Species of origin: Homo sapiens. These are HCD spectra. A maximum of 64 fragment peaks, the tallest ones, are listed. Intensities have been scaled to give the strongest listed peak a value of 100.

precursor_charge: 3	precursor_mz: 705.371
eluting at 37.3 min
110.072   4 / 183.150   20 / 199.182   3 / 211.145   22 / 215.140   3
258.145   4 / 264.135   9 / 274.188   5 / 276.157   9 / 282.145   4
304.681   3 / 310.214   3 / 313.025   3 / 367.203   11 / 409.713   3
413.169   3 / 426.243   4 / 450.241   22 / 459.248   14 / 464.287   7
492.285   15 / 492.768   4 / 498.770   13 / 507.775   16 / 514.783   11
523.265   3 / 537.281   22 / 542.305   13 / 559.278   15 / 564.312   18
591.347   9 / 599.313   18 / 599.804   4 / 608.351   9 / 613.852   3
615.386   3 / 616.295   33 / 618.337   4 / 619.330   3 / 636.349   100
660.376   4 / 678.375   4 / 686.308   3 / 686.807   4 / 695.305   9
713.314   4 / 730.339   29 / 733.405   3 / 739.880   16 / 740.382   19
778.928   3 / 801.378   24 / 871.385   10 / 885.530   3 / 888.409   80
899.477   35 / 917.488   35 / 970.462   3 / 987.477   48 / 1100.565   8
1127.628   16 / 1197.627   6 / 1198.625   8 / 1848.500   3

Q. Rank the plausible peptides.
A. LASHQVPPSPLVSANGPGEEK
Probability correct: 0.99

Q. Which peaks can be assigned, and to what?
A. 110.072 = immonium H, 183.150 = PL-CO internal, 211.145 = PL internal, 258.145 = y2-H2O, 264.135 = PPS-H2O internal, 276.157 = y2, 282.145 = PPS internal, 310.214 = PLV internal, 367.203 = b7++, 413.169 = PGEE internal, 450.241 = b9-H2O++, 459.248 = b9++, 492.285 = PPSPL internal, 498.770 = b10-H2O++, 507.775 = b10++, 537.281 = b5, 559.278 = y5, 564.312 = b11++, 599.313 = y12++, 608.351 = a6, 613.852 = b12++, 616.295 = y6, 618.337 = b6-H2O, 619.330 = b6-NH3, 636.349 = b6, 713.314 = y7-NH3, 730.339 = y7, 733.405 = b7, 739.880 = y15++, 740.382 = y15++ isotope, 801.378 = y8, 871.385 = y9-NH3, 888.409 = y9, 899.477 = b9-H2O, 917.488 = b9, 970.462 = y10-NH3, 987.477 = y10, 1100.565 = y11, 1127.628 = b11, 1197.627 = y12, 1198.625 = y12 isotope

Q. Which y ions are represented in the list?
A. y2, y5, y6, y7, y8, y9, y10, y11, y12 and y15.

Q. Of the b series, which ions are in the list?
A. b5, b6, b7, b9, b10, b11 and b12.